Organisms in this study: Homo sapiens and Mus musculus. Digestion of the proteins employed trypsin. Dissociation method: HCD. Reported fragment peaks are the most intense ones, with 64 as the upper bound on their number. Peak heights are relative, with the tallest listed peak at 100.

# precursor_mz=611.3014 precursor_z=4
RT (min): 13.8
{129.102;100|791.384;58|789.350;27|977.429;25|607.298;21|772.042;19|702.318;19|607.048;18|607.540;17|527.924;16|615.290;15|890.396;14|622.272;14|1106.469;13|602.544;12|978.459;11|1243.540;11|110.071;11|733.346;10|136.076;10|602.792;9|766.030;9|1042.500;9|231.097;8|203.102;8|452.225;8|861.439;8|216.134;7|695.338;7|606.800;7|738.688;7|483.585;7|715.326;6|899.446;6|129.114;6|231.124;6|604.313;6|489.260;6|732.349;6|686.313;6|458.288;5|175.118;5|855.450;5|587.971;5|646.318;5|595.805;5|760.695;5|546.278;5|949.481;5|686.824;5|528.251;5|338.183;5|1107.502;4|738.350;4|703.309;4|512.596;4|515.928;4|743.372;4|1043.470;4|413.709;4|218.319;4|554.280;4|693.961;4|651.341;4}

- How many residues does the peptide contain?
  Number of residues: 21.

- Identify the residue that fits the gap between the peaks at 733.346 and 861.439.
  Peak-to-peak difference 128.093; matches lysine (K), residue mass 128.095.

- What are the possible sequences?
  KTEEGTSKPLKHESTSSYNYR
Reliability: confident, 99%
Other contenders: -

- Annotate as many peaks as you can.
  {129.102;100 unassigned|791.384;58 y13 2+|789.350;27 y6|977.429;25 y8|607.298;21 precursor-NH3 4+ isotope|772.042;19 y20 3+|702.318;19 y5|607.048;18 precursor-NH3 4+|607.540;17 unassigned|527.924;16 y13 3+|615.290;15 y4|890.396;14 y7|622.272;14 y10 2+|1106.469;13 y9|602.544;12 unassigned|978.459;11 unassigned|1243.540;11 y10|110.071;11 immonium H|733.346;10 b7|136.076;10 immonium Y|602.792;9 unassigned|766.030;9 unassigned|1042.500;9 y18 2+|231.097;8 int(TE)|203.102;8 int(TE-CO)|452.225;8 y3|861.439;8 b8|216.134;7 int(SK)|695.338;7 y18 3+|606.800;7 precursor-H2O 4+|738.688;7 y19 3+ isotope|483.585;7 unassigned|715.326;6 b7-H2O|899.446;6 unassigned|129.114;6 immonium R|231.124;6 unassigned|604.313;6 unassigned|489.260;6 b13 3+|732.349;6 unassigned|686.313;6 y11 2+|458.288;5 unassigned|175.118;5 y1|855.450;5 y14 2+|587.971;5 unassigned|646.318;5 unassigned|595.805;5 unassigned|760.695;5 unassigned|546.278;5 unassigned|949.481;5 y16 2+|686.824;5 unassigned|528.251;5 unassigned|338.183;5 y2|1107.502;4 unassigned|738.350;4 y19 3+|703.309;4 unassigned|512.596;4 unassigned|515.928;4 unassigned|743.372;4 unassigned|1043.470;4 unassigned|413.709;4 unassigned|218.319;4 unassigned|554.280;4 unassigned|693.961;4 unassigned|651.341;4 unassigned}